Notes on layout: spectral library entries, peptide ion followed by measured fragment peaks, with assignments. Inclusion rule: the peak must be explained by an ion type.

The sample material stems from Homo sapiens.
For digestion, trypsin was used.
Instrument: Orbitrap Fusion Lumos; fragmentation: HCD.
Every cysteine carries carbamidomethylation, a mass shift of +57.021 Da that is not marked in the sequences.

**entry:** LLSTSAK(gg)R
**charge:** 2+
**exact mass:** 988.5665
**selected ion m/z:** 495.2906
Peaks
(876.492,0.092) (y7) / (763.406,1.000) (y6) / (676.377,0.191) (y5)
(575.324,0.214) (y4) / (227.175,0.162) (b2) / (201.124,0.072) (int. LS)
(199.180,0.554) (a2) / (175.117,0.074) (y1) / (173.128,0.405) (int. LS-28)
ID confidence: near certain, 99%

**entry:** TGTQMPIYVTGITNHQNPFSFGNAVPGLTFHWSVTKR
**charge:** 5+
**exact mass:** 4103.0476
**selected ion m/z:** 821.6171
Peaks
(1428.764,0.349) (y12) / (1161.613,0.050) (y9) / (1085.521,0.055) (b20-18(2+))
(1060.564,0.064) (y8) / (1002.518,0.152) (y18(2+)) / (991.494,0.059) (b9)
(973.488,0.047) (b9-18) / (959.008,0.081) (y17(2+)) / (928.948,0.118) (b17(2+))
(919.945,0.035) (b17-18(2+)) / (913.497,0.083) (y7) / (892.414,0.080) (b8)
(885.471,0.114) (y16(2+)) / (857.457,0.055) (y15(2+) M+1) / (856.961,0.043) (y15(2+))
(799.946,0.041) (y14(2+)) / (776.440,0.074) (y6) / (764.424,0.137) (y13(2+))
(750.057,0.036) (y20(3+)) / (729.353,0.073) (b7) / (714.890,1.000) (y12(2+))
(705.883,0.042) (y12-18(2+)) / (590.360,0.046) (y5) / (519.223,0.106) (b5)
(501.213,0.066) (b5-18) / (476.930,0.111) (y12(3+)) / (404.258,0.036) (y3)
(342.179,0.038) (int. GNAV) / (332.158,0.030) (int. PFS) / (243.107,0.067) (int. QN)
(175.118,0.047) (y1)
ID confidence: near certain, 99%